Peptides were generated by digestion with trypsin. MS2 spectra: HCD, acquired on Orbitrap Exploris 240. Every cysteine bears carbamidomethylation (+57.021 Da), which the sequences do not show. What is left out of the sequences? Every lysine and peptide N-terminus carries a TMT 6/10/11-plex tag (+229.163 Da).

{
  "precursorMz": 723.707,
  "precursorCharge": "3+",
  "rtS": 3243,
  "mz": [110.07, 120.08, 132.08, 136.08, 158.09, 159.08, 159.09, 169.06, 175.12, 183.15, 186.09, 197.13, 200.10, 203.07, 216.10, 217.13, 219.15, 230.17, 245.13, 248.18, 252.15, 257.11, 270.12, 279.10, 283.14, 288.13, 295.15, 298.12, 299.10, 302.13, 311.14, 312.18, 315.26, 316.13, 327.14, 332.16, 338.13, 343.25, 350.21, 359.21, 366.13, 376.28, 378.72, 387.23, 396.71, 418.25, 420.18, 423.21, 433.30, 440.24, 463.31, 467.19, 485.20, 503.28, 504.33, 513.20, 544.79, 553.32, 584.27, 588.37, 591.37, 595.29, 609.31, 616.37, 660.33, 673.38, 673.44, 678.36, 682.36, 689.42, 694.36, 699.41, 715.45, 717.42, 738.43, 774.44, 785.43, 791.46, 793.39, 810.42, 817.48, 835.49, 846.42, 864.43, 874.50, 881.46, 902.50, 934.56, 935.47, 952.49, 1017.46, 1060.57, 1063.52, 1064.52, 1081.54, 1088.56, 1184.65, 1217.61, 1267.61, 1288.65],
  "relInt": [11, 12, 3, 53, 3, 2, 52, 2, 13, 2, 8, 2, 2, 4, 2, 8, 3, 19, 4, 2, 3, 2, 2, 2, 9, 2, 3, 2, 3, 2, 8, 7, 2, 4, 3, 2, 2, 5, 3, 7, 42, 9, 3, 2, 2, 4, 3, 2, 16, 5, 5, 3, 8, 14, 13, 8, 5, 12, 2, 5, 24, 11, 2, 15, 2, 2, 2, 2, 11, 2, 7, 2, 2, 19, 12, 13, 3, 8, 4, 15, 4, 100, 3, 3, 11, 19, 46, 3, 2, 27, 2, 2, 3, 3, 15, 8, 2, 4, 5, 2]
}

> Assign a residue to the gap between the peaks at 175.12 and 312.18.
Observed 137.06, residue mass 137.06, matched to histidine (H).

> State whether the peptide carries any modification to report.
No modification to report.

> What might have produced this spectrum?
LCLTGQWEAAQELQHR - 0.99

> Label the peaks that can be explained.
{"imm H": 110.07, "y1-NH3": 158.09, "internal-TG": 159.08, "imm W": 159.09, "y1": 175.12, "internal-GQ": 186.09, "internal-AQ": 200.10, "whole tag": 230.17, "internal-WE-CO": 288.13, "y2-NH3": 295.15, "internal-WE-H2O": 298.12, "y2": 312.18, "a1": 315.26, "internal-WE": 316.13, "b1": 343.25, "y6-H2O^2": 396.71, "y3-NH3": 423.21, "y3": 440.24, "b2": 503.28, "y4": 553.32, "a3": 588.37, "b3": 616.37, "y5": 682.36, "a4": 689.42, "b4-H2O": 699.41, "b4": 717.42, "b5": 774.44, "y6-NH3": 793.39, "y6": 810.42, "y7-NH3": 864.43, "a6": 874.50, "y7": 881.46, "b6": 902.50, "y8-NH3": 935.47, "y8": 952.49, "y9-H2O": 1063.52, "y9-NH3": 1064.52, "y9": 1081.54, "b8": 1217.61, "y10": 1267.61, "b9": 1288.65}

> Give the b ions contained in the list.
b1, b2, b3, b4, b5, b6, b8 and b9.

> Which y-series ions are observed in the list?
y1, y2, y3, y4, y5, y6, y7, y8, y9 and y10.

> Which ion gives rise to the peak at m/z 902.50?
The ion observed at m/z 902.50 is b6. It represents the first 6 residues (LCLTGQ), charge 1+.